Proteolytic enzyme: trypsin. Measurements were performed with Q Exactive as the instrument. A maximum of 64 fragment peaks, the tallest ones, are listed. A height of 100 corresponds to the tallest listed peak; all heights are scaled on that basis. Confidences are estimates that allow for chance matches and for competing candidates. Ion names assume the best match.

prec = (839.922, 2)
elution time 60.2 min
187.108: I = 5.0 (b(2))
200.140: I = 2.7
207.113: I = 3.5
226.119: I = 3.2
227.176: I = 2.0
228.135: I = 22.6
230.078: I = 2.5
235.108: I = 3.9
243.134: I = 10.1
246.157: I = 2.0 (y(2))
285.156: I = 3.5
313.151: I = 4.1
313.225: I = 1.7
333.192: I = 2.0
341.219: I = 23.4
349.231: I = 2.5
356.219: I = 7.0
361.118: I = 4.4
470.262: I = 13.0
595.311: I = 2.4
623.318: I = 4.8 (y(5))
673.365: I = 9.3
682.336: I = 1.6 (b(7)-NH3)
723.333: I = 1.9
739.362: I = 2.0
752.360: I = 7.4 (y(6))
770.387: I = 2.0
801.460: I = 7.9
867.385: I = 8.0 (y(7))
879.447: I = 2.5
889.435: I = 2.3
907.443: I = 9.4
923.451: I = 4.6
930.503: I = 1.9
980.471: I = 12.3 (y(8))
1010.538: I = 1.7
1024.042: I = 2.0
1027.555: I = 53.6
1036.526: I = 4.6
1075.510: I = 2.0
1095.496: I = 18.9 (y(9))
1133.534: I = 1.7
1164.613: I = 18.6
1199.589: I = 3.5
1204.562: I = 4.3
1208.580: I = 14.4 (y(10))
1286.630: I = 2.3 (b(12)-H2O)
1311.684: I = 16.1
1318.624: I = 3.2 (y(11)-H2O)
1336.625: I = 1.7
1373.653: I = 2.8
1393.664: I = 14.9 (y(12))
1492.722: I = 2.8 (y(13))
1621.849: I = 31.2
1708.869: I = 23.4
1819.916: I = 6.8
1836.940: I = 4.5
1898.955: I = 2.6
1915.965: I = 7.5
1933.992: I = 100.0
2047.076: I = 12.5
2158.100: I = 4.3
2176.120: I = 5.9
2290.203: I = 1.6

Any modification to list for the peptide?
No reportable modification.

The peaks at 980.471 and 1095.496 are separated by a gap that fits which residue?
Delta = 115.025; match: aspartate (D) (residue mass 115.027).

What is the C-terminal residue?
Residue: arginine (R).

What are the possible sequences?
{"SVVGQLDLDETFEAR": 0.99}